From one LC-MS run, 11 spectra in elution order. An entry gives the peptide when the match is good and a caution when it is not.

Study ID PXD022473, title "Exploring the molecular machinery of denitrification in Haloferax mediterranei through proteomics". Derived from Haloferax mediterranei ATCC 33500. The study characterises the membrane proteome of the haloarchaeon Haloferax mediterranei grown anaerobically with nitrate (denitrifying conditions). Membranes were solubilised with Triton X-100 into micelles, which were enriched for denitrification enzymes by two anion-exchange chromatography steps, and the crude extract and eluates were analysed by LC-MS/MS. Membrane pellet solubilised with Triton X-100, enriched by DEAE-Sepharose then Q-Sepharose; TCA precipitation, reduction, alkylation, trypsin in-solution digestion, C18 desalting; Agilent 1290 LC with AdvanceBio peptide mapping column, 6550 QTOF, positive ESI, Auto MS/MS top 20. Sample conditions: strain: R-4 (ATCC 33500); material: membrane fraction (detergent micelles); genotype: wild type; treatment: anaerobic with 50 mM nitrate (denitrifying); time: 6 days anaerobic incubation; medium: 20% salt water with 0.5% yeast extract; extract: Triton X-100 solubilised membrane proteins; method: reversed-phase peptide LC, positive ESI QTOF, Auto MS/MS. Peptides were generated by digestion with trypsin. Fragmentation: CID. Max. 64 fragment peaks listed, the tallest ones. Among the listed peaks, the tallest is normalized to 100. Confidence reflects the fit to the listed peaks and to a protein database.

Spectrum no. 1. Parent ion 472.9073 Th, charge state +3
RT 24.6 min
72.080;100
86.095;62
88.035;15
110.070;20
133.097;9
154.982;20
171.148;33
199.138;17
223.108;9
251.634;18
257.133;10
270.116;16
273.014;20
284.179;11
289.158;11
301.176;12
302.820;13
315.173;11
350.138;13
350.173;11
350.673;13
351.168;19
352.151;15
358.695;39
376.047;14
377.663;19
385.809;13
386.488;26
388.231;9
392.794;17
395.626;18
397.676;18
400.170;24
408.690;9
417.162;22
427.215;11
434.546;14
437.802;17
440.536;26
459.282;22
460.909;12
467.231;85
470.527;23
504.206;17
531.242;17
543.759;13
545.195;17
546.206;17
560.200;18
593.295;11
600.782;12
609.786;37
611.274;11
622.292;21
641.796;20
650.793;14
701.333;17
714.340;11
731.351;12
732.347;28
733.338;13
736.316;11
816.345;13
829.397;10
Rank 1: unidentified

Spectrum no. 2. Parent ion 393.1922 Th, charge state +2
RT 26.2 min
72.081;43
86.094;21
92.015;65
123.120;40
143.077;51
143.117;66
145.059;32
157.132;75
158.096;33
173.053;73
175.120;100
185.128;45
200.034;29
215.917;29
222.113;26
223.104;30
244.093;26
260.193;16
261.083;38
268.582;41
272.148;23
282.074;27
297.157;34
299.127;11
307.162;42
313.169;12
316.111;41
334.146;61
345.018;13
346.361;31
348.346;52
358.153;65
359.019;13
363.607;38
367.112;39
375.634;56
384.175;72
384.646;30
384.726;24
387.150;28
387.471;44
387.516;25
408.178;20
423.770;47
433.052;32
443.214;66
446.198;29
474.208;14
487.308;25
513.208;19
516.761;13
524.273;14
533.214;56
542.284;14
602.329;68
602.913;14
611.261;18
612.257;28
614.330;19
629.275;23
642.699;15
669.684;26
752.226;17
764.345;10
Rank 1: GDAVMHR
Posterior probability: 95%
Assignments:
- 175.120: y1 +R
- 443.214: y3 +MH
- 542.284: y4 +V
- 307.162: y5²⁺ +A
- 173.053: b2 +GD
- 244.093: b3 +A
- 474.208: b5 +VM
- 611.261: b6 +H
- 524.273: y4-H2O
- 145.059: a2
- 72.081: V immonium

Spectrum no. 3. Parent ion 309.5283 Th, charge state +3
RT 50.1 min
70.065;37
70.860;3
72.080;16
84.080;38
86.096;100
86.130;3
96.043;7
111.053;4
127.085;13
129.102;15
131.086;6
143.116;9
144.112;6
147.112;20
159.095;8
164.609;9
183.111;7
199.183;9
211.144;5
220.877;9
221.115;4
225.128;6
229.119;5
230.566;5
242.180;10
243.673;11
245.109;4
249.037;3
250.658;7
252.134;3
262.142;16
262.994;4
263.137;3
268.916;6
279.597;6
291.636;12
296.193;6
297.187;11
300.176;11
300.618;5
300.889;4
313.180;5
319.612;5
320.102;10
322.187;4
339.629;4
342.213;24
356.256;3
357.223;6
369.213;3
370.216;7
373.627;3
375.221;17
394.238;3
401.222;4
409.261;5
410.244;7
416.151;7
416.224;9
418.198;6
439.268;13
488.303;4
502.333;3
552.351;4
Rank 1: [+43.0058]-GLKPLLDK
Posterior probability: 65%
Not ruled out: GLK[+43.0058]PLLDK [20%]; something unlisted [15%]
Positional isomers that this scan does not fully resolve.
Assignments under the best match:
- 147.112: y1 +K
- 262.142: y2 +D
- 375.221: y3 +L
- 488.303: y4 +L
- 342.213: b3 +[+43.0058]-GLK
- 439.268: b4 +P
- 552.351: b5 +L
- 129.102: y1-H2O
- 245.109: y2-NH3
- 70.065: P immonium
- 84.080: K-NH3 immonium
- 86.096: L/I immonium

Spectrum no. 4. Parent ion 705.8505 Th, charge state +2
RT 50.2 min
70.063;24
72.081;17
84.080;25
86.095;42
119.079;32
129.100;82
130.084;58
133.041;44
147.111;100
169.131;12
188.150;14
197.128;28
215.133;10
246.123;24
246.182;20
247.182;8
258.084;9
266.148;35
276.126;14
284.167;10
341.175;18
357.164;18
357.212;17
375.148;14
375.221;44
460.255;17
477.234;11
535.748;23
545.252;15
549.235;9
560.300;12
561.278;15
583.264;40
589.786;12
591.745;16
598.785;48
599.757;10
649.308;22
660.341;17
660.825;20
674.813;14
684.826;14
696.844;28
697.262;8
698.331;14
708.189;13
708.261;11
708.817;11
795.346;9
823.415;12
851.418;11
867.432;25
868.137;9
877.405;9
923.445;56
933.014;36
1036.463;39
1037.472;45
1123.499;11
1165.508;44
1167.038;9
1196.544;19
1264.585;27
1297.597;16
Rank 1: LTC[+57.0215]IGSPVADEVK, carrying a sodium ion in place of a proton (+21.982 Da) at an undetermined site
Posterior probability: 90%
Assignments:
- 147.111: y1 +K
- 246.182: y2 +V
- 375.221: y3 +E
- 583.264: y5 +AD[+21.9819]
- 923.445: y9
- 1196.544: y11 +C[+57.0215]I
- 598.785: y11²⁺
- 1297.597: y12 +T
- 649.308: y12²⁺
- 1036.463: b10
- 1165.508: b11 +E
- 1264.585: b12 +V
- 129.100: y1-H2O
- 130.084: y1-NH3
- 357.212: y3-H2O
- 589.786: y11-H2O²⁺
- 197.128: b2-H2O
- 357.164: b3-H2O
- 696.844: precursor-H2O²⁺
- 70.063: P immonium
- 72.081: V immonium
- 84.080: K-NH3 immonium
- 86.095: L/I immonium
- 133.041: C(cam) immonium
- 1037.472: b10 13C

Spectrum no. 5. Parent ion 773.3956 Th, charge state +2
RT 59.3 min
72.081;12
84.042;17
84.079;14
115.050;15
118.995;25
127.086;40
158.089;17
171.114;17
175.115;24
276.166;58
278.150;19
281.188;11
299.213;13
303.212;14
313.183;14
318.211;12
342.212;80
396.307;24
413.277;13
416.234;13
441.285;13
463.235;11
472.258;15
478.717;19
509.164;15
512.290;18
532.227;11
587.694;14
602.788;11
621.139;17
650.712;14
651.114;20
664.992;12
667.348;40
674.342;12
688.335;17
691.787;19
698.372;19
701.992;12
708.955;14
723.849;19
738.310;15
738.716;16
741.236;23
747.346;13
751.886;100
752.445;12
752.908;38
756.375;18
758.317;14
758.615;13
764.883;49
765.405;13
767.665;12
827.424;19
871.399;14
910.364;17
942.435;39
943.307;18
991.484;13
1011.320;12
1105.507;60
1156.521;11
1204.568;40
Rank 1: GIK[+43.0058]VYDEWHVTR
Posterior probability: 90%
Assignments:
- 276.166: y2 +TR
- 512.290: y4 +HV
- 698.372: y5 +W
- 827.424: y6 +E
- 942.435: y7 +D
- 1105.507: y8 +Y
- 1204.568: y9 +V
- 602.788: y9²⁺
- 688.335: y10²⁺ +K[+43.0058]
- 171.114: b2 +GI
- 342.212: b3 +K[+43.0058]
- 441.285: b4 +V
- 764.883: precursor-NH3²⁺
- 72.081: V immonium

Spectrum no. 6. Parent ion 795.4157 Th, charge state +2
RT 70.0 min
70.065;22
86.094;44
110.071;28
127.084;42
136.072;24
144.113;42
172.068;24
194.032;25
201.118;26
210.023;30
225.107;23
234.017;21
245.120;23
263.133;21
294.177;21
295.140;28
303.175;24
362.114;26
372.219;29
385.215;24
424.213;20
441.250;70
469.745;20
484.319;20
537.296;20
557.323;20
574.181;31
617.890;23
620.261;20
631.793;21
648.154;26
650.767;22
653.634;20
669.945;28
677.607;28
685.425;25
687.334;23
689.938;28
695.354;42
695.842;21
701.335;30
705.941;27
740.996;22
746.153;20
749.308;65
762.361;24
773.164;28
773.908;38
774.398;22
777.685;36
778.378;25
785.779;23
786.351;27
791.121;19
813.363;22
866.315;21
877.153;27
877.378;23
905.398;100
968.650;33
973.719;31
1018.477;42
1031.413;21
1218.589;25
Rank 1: SLK[+43.0058]SILGVEDSDAGR
Posterior probability: 40%
Not ruled out: something unlisted [60%]
Assignments:
- 303.175: y3 +AGR
- 620.261: y6 +DSD
- 749.308: y7 +E
- 905.398: y9 +GV
- 1018.477: y10 +L
- 1218.589: y12 +SI
- 695.354: y13²⁺ +K[+43.0058]
- 372.219: b3 +SLK[+43.0058]
- 685.425: b6 +SIL
- 441.250: b4-H2O
- 86.094: L/I immonium

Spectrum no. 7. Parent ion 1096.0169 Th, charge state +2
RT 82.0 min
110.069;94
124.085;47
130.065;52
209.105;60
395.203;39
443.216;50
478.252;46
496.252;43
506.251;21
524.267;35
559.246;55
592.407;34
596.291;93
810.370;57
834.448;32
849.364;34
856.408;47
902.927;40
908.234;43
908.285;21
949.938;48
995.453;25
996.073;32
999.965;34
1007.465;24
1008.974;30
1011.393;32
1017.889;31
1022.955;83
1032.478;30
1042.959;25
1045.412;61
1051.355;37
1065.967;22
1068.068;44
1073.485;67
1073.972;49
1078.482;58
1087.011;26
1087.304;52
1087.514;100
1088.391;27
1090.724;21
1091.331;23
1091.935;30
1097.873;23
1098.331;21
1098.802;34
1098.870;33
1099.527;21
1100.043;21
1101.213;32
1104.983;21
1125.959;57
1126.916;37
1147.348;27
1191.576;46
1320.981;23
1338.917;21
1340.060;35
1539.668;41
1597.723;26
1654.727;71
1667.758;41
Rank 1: LSWHAGGTGGTYFPLSNEFK + a sodium ion in place of a proton (+21.982 Da) (site open)
Posterior probability: 40%
Not ruled out: something unlisted [60%]
Assignments:
- 559.246: y4
- 856.408: y7 +PLS
- 1667.758: y16
- 902.927: y17²⁺ +H
- 524.267: b4
- 810.370: b8
- 1022.955: b19²⁺
- 506.251: b4-H2O
- 1007.465: b11-H2O
- 1087.011: precursor-H2O²⁺
- 1087.514: precursor-NH3²⁺
- 110.069: H immonium

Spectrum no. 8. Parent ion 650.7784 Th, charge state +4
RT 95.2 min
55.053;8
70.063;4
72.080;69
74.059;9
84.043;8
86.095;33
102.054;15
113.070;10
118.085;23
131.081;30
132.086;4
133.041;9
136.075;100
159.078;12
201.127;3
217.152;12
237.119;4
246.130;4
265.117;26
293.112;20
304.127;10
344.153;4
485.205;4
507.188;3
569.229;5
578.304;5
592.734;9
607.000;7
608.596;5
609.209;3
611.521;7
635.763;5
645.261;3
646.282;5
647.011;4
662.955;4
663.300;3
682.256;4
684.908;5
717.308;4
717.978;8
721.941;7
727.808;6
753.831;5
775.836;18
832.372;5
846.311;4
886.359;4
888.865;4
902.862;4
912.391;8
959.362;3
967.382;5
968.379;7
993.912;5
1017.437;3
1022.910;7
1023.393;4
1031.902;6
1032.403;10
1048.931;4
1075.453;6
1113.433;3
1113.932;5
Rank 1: GTYEYYC[+57.0215]IPHEMNGMVGTIEVV with a calcium ion in place of two protons (+37.947 Da); the site is not settled
Posterior probability: 40%
Not ruled out: something unlisted [60%]
Assignments:
- 118.085: y1 +V
- 217.152: y2 +V
- 775.836: y14²⁺
- 832.372: y15²⁺ +I
- 912.391: y16²⁺ +C[+57.0215]
- 993.912: y17²⁺ +Y
- 1075.453: y18²⁺ +Y
- 159.078: b2 +GT
- 304.127: b3-H2O
- 1032.403: b8-H2O
- 131.081: a2
- 646.282: precursor-H2O⁴⁺
- 265.117: int(TY)
- 293.112: int(YE)
- 70.063: P immonium
- 72.080: V immonium
- 74.059: T immonium
- 84.043: E-H2O immonium
- 86.095: L/I immonium
- 102.054: E immonium
- 133.041: C(cam) immonium
- 136.075: Y immonium
- 132.086: a2 13C

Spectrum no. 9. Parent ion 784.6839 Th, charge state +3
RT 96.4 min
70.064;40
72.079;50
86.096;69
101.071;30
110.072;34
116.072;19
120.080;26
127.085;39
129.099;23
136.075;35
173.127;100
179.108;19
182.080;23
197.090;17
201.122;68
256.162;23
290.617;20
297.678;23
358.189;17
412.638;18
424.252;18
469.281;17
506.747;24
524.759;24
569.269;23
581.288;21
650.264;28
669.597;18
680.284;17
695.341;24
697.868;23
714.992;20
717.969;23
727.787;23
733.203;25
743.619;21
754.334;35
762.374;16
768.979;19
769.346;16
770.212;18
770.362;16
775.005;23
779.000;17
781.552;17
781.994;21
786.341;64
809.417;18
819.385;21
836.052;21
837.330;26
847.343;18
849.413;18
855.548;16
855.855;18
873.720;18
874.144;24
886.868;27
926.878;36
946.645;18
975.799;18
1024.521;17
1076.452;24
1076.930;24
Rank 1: no confident match

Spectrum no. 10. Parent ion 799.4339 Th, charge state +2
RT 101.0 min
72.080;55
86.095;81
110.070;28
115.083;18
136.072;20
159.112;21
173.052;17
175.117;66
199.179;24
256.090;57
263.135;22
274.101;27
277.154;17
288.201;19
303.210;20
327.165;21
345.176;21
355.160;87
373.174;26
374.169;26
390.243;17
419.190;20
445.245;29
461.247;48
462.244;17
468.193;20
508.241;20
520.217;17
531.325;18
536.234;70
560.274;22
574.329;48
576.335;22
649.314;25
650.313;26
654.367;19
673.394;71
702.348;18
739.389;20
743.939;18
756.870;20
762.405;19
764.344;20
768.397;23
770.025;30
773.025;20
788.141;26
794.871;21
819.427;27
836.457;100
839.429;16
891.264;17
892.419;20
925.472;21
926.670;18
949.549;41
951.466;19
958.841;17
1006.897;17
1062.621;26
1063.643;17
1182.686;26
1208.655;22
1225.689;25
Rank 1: DASVYLLYVLDK[+43.0058]R
Posterior probability: 90%
Assignments:
- 175.117: y1 +R
- 461.247: y3 +DK[+43.0058]
- 574.329: y4 +L
- 673.394: y5 +V
- 836.457: y6 +Y
- 949.549: y7 +L
- 1062.621: y8 +L
- 1225.689: y9 +Y
- 274.101: b3 +DAS
- 373.174: b4 +V
- 536.234: b5 +Y
- 649.314: b6 +L
- 762.405: b7 +L
- 925.472: b8 +Y
- 819.427: y6-NH3
- 1208.655: y9-NH3
- 654.367: y10-NH3²⁺
- 256.090: b3-H2O
- 355.160: b4-H2O
- 345.176: a4
- 508.241: a5
- 277.154: int(YL)
- 72.080: V immonium
- 86.095: L/I immonium

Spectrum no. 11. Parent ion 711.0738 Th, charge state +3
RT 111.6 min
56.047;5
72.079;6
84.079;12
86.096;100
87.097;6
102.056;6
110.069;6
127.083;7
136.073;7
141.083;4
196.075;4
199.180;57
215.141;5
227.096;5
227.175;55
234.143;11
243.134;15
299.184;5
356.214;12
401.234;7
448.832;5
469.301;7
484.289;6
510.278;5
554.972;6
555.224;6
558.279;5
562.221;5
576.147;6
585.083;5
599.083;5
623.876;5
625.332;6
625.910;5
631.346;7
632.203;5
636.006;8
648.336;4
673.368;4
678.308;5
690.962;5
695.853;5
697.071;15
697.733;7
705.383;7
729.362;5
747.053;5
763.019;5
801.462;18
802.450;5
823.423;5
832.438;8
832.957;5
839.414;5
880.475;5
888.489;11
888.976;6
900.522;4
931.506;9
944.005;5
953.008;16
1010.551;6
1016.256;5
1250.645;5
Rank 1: ILELLK[+43.0058]EYDAVGLFHLSK
Posterior probability: 80%
Not ruled out: something unlisted [20%]
Assignments:
- 234.143: y2 +SK
- 484.289: y4 +HL
- 801.462: y7 +GLF
- 401.234: y7²⁺
- 900.522: y8 +V
- 625.332: y11²⁺ +YDA
- 888.489: y15²⁺
- 953.008: y16²⁺ +E
- 673.368: y17³⁺ +L
- 227.175: b2 +IL
- 356.214: b3 +E
- 469.301: b4 +L
- 823.423: y14-NH3²⁺
- 944.005: y16-H2O²⁺
- 199.180: a2
- 705.383: precursor-NH3³⁺
- 215.141: int(LE-CO)
- 243.134: int(LE)
- 72.079: V immonium
- 86.096: L/I immonium
- 102.056: E immonium
- 110.069: H immonium
- 136.073: Y immonium
- 87.097: L/I immonium 13C